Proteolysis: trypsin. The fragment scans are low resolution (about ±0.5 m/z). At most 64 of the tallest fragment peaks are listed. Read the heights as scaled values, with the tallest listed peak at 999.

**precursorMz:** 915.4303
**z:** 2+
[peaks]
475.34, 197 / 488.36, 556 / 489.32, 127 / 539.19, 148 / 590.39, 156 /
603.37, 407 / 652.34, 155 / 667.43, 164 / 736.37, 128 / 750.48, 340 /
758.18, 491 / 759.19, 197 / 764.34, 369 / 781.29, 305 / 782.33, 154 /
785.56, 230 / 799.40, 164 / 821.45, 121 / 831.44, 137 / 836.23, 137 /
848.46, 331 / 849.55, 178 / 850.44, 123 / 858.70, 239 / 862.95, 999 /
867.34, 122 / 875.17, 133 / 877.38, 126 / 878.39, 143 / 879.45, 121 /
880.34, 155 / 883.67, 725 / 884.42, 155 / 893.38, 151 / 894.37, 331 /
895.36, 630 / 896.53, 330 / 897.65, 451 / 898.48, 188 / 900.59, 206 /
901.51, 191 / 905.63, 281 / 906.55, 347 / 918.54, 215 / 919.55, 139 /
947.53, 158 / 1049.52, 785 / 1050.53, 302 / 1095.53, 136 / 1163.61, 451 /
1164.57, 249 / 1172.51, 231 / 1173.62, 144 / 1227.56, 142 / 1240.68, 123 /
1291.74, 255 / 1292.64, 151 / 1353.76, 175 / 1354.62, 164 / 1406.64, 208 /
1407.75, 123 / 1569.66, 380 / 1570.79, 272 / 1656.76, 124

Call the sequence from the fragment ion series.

With m/z 915.4303 and charge 2+, the precursor has a neutral mass of 1828.846 Da.

y-ion series, C-terminus onward, starting at 19.018 (water plus a proton):
y(n) 488.36: +469.34 = an open gap
y(n) 603.37: +115.01 = D
y(n) 750.48: +147.11 = F
y(n) 821.45: +70.97 = A
y(n) 918.54: +97.09 = P
y(n) 1049.52: +130.98 = M
y(n) 1163.61: +114.09 = N
y(n) 1291.74: +128.13 = K/Q
y(n) 1406.64: +114.90 = D
y(n) 1569.66: +163.02 = Y
Subtract the last y ion from the whole peptide (MH+): 260.19 = a gap consistent with E + M, or F + L/I, or L/I + M(+15.99), or P + Y

b ladder, read from the N-terminal end, beginning with a proton (1.007):
b(n) 539.19: +538.18 = an open gap
b(n) 667.43: +128.24 = K/Q
b(n) 781.29: +113.86 = N
b(n) 1227.56: +446.27 = an open gap

Sequence with mass gaps: [260.19 Da]YD(K/Q)NMPAFD[469.34 Da].

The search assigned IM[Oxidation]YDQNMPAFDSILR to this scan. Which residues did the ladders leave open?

260.19: IM[Oxidation], 260.119 by calculation
469.34: SILR, 469.301 by calculation
The peptide's calculated mass is 1828.849 Da.

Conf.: 0.99
Labelled peaks: {"1049.52": "y9", "895.36": "b7-NH3", "488.36": "y4", "1163.61": "y10", "603.37": "y5", "1569.66": "y13", "764.34": "b6-NH3", "906.55": "precursor-H2O^2", "750.48": "y6", "894.37": "b7-H2O", "896.53": "b7-NH3 M+1", "781.29": "b6", "1050.53": "y9 M+1", "1570.79": "y13 M+1", "1291.74": "y11", "1164.57": "y10 M+1", "785.56": "y13^2", "918.54": "y8", "1406.64": "y12", "667.43": "b5", "884.42": "a7", "782.33": "b6 M+1", "1292.64": "y11 M+1", "539.19": "b4", "1227.56": "b10", "919.55": "y8 M+1", "489.32": "y4 M+1", "1407.75": "y12 M+1", "821.45": "y7"}